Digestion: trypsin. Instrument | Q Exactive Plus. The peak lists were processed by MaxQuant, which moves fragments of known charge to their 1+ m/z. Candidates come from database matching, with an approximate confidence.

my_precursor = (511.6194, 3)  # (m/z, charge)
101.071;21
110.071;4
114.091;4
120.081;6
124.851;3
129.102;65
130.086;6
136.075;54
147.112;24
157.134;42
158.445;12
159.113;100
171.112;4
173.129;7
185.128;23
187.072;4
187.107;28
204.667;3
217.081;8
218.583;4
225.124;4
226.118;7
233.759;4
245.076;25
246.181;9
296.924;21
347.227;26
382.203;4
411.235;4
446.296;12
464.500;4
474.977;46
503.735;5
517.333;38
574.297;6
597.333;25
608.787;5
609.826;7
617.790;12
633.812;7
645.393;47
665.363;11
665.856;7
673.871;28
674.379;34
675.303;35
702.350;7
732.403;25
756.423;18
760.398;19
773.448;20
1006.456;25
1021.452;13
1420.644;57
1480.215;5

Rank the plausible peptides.
SVKPQGYQQAVTVK 99%

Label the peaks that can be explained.
101.071 imm(Q)
129.102 y1-H2O
130.086 y1-NH3
136.075 imm(Y)
147.112 y1
159.113 a2
171.112 AV internal
187.107 b2
226.118 PQ internal
246.181 y2
347.227 y3
411.235 KPQG internal
446.296 y4
517.333 y5
597.333 b6
609.826 y11++
645.393 y6
665.363 y12-NH3++
673.871 y12++
674.379 y12++ isotope
732.403 a7
756.423 y7-NH3
760.398 b7
773.448 y7

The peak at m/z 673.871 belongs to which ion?
m/z 673.871 represents y12++, namely the last 12 residues (KPQGYQQAVTVK), charge 2+.

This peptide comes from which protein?
Outer membrane protein assembly factor BamC (bamC, P0A903), residues 164 to 177.

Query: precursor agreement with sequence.
Using the theoretical m/z of 511.6192, one obtains an error of +0.3 ppm.

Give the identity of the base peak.
The ion a2 gives the peak at m/z 159.113; it corresponds to the first 2 residues (SV), charge 1+, minus CO.